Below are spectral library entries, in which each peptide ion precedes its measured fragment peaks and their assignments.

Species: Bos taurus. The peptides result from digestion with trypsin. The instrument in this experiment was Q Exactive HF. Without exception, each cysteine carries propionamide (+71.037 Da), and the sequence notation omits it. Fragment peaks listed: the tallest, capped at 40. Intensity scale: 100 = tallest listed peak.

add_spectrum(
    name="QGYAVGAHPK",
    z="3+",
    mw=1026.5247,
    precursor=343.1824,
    msms=[(72.081,100,"immonium V"),(84.045,28,"immonium Q-NH3"),(84.081,41,"immonium K-NH3"),(86.097,61),(101.071,12,"a1"),(110.072,34,"immonium H"),(120.081,40),(129.102,44,"y1-H2O"),(130.086,15,"y1-NH3"),(136.076,78,"immonium Y"),(143.118,25),(147.113,25,"y1"),(169.061,13,"b2-NH3"),(175.119,17),(193.097,12),(207.112,9),(212.967,12),(234.145,8),(244.166,29,"y2"),(248.114,10),(255.146,16,"y5^2+"),(266.125,39,"int. GAH"),(276.167,19),(283.144,10),(287.136,22),(302.142,9),(304.131,13),(304.679,8,"y6^2+"),(322.502,12),(331.139,15,"b3-H2O"),(332.124,22,"b3-NH3"),(349.151,9,"b3"),(352.198,9),(376.194,19),(402.177,39,"b4-H2O"),(403.164,11,"b4-NH3"),(509.283,75,"y5"),(539.259,13),(573.262,26),(608.349,9,"y6")]
)
Estimated confidence: 0.99

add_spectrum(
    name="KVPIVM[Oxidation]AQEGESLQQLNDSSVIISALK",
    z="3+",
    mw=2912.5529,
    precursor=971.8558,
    msms=[(228.171,28,"b2"),(261.156,22),(303.565,44),(331.231,19,"y3"),(340.771,18),(375.201,28),(394.087,19),(396.002,20),(418.265,43,"y4"),(531.349,25,"y5"),(537.375,26,"b5"),(644.433,31,"y6"),(700.578,20),(827.920,24,"b15^2+"),(828.429,34,"b15^2+ iso1"),(830.524,23,"y8"),(883.487,25),(884.469,29,"b16^2+"),(917.560,37,"y9"),(1032.583,53,"y10"),(1076.304,21),(1146.631,100,"y11"),(1198.604,32,"b11"),(1214.624,28),(1259.717,58,"y12"),(1285.660,23,"b12"),(1355.601,29),(1370.758,29,"y13-NH3"),(1387.773,35,"y13"),(1398.731,22,"b13"),(1515.828,21,"y14"),(1527.808,23),(2385.114,23),(2603.965,25),(2856.780,23)]
)
Estimated confidence: 0.99

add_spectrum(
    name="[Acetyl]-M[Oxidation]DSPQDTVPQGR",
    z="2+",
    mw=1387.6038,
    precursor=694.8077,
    msms=[(98.060,7),(98.214,3),(129.102,4),(175.118,6,"y1"),(190.053,48,"b1"),(198.122,6,"int. PQ-CO"),(203.068,3,"int. DS"),(212.949,3),(212.970,9),(226.118,14,"int. PQ"),(232.139,7,"y2"),(240.097,3),(243.886,3),(305.078,10,"b2"),(341.146,13,"int. PQD"),(364.116,3,"a3"),(373.452,3),(392.113,6,"b3"),(424.182,21),(442.195,4,"int. PQDT"),(457.250,100,"y4"),(490.258,4,"y9-H2O^2+"),(491.240,4),(499.257,32,"y9^2+"),(523.243,3),(541.263,3,"int. PQDTV"),(556.319,7,"y5"),(579.328,3),(614.586,3),(657.363,12,"y6"),(658.357,3),(772.393,12,"y7"),(783.262,3),(835.004,4),(900.457,5,"y8"),(971.499,3),(997.497,32,"y9"),(1199.564,11,"y11")]
)
Estimated confidence: 0.99